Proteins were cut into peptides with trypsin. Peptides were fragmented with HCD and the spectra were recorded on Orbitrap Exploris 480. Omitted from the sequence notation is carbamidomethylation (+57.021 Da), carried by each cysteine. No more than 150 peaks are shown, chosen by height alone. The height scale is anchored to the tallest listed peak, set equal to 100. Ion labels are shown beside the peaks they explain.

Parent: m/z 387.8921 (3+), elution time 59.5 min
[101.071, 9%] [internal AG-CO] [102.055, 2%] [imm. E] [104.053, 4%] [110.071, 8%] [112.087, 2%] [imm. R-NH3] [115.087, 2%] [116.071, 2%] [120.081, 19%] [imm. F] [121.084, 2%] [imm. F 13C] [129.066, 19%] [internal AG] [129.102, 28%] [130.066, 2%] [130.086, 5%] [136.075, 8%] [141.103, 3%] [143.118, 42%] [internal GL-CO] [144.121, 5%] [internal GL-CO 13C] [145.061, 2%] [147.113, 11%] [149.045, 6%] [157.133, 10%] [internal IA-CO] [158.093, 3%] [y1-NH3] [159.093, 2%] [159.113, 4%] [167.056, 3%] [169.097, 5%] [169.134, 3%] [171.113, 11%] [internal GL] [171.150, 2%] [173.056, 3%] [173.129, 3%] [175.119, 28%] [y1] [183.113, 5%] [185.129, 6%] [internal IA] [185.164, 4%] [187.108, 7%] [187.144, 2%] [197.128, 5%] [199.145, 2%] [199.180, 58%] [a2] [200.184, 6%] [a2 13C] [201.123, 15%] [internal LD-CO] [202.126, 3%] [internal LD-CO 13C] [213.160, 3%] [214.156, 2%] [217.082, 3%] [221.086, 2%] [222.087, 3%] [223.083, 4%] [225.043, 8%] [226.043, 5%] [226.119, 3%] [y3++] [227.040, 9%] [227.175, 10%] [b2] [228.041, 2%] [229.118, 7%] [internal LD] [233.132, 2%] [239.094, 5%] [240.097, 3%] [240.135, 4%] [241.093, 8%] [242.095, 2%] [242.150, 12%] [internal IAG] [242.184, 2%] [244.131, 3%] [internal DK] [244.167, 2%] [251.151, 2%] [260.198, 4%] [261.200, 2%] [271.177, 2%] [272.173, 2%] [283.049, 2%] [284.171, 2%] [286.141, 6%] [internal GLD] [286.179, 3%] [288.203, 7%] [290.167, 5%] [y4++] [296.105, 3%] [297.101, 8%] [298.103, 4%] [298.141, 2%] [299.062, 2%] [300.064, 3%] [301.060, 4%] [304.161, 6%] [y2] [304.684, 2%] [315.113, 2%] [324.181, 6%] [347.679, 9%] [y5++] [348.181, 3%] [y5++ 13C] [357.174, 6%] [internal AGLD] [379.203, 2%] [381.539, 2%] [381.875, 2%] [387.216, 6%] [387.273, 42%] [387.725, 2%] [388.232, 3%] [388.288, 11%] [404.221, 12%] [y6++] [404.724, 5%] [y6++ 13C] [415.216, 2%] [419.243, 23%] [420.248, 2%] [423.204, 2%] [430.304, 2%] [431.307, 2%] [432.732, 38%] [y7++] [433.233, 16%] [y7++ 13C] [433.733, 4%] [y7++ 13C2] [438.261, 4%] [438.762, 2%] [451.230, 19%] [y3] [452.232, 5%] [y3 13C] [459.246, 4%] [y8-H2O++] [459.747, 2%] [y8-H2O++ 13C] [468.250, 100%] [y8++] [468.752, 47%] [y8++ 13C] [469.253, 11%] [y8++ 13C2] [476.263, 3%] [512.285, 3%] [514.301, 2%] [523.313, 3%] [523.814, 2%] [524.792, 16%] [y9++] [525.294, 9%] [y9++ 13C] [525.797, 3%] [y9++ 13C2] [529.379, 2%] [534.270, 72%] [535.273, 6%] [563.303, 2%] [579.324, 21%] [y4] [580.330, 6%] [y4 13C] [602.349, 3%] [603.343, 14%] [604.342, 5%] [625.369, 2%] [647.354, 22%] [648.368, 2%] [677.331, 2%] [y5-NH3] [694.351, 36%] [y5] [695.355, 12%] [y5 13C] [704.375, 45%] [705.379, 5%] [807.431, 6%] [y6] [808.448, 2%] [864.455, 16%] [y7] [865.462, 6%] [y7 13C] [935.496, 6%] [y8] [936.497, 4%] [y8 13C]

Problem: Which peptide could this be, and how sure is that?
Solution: LIAGLDKFER
Probability correct: 0.99

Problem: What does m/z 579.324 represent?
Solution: m/z 579.324, ion y4, the last 4 residues (KFER), charge 1+.